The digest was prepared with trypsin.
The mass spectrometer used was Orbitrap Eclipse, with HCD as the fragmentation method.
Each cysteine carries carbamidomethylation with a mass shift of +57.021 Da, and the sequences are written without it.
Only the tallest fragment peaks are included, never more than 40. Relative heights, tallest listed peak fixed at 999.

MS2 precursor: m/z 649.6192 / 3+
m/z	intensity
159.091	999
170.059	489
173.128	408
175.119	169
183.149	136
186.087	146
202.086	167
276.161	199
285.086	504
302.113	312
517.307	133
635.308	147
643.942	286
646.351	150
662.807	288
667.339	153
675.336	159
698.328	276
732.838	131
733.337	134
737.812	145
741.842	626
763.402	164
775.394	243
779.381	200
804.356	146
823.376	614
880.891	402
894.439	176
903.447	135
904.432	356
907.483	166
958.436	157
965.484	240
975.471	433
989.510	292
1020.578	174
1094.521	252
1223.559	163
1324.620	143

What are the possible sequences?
{"WDYSATEEAMKEVMEK": "very strong"}

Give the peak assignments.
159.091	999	immonium W
170.059	489	none
173.128	408	none
175.119	169	none
183.149	136	none
186.087	146	none
202.086	167	none
276.161	199	none
285.086	504	none
302.113	312	b2
517.307	133	none
635.308	147	y5
643.942	286	precursor-NH3+++
646.351	150	none
662.807	288	y11++
667.339	153	none
675.336	159	none
698.328	276	y12++
732.838	131	y13-H2O++
733.337	134	y13-NH3++
737.812	145	none
741.842	626	y13++
763.402	164	y6
775.394	243	none
779.381	200	none
804.356	146	none
823.376	614	y14++
880.891	402	y15++
894.439	176	y7
903.447	135	none
904.432	356	none
907.483	166	none
958.436	157	none
965.484	240	y8
975.471	433	none
989.510	292	none
1020.578	174	none
1094.521	252	y9
1223.559	163	y10
1324.620	143	y11

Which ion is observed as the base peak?
The signal at m/z 159.091 corresponds to immonium W, namely the immonium ion of tryptophan.